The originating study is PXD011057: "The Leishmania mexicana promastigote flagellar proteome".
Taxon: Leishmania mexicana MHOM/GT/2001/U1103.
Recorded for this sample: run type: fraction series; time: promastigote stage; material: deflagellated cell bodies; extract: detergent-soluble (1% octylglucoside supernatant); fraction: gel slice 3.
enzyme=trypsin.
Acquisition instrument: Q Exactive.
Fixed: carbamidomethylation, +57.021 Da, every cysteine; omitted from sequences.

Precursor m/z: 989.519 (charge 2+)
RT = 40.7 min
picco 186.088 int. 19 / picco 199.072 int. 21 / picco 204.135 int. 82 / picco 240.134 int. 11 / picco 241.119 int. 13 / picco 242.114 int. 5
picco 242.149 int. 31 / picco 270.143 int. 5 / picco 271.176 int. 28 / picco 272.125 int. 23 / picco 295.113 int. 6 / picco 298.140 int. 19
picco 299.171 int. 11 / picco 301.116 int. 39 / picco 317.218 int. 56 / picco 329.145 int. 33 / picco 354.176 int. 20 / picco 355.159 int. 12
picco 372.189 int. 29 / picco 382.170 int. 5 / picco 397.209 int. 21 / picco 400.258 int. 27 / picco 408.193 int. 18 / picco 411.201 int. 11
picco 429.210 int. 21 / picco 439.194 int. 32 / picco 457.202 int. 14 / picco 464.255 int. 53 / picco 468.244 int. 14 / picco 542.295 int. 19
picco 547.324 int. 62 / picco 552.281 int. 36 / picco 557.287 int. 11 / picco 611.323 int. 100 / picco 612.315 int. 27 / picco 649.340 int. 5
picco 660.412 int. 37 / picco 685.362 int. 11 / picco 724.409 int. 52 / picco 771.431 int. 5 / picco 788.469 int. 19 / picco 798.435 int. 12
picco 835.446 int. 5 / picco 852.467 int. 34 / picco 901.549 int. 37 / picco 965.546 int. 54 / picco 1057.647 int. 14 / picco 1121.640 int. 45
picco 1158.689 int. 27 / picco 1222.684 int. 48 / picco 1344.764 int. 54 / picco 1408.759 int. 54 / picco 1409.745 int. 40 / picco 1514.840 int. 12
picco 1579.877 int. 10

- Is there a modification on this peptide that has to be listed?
  Yes. Modification list: oxidation on M17.

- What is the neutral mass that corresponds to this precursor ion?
  Taking the proton mass 1.00728 off the m/z and then multiplying by 2 gives 1977.023 Da.

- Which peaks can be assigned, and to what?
  204.14 (y(2)), 317.22 (y(3)), 464.26 (y(4)), 611.32 (y(5)), 724.41 (y(6)), 852.47 (y(7)), 965.55 (y(8)), 1121.64 (y(10)), 1222.68 (y(11)), 1408.76 (y(13)), 272.13 (b(3)), 329.15 (b(4)), 457.20 (b(6)), 400.26 (y(4)-CH4SO), 547.32 (y(5)-CH4SO), 660.41 (y(6)-CH4SO), 788.47 (y(7)-CH4SO), 835.45 (y(7)-NH3), 901.55 (y(8)-CH4SO), 1057.65 (y(10)-CH4SO), 1158.69 (y(11)-CH4SO), 382.17 (b(5)-H2O), 439.19 (b(6)-H2O), 552.28 (b(7)-H2O), 429.21 (a(6)), 186.09 (internal-GAG), 242.15 (internal-LQ), 295.11 (internal-FM[Oxidation]), 299.17 (internal-GAGL), 408.19 (internal-IFM[Oxidation])

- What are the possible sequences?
  DGVGAGLGETGVLQIFM[Oxidation]IGK
Reliability: very high

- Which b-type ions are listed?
  b3, b4 and b6.

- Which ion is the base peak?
  The peak at m/z 611.323 belongs to y(5), i.e. the last 5 residues (FMIGK), charge 1+.

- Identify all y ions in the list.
  y2, y3, y4, y5, y6, y7, y8, y10, y11 and y13.

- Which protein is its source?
  Translation initiation factor (LMXM_17_1290, E9ARA1), residues 460 to 479.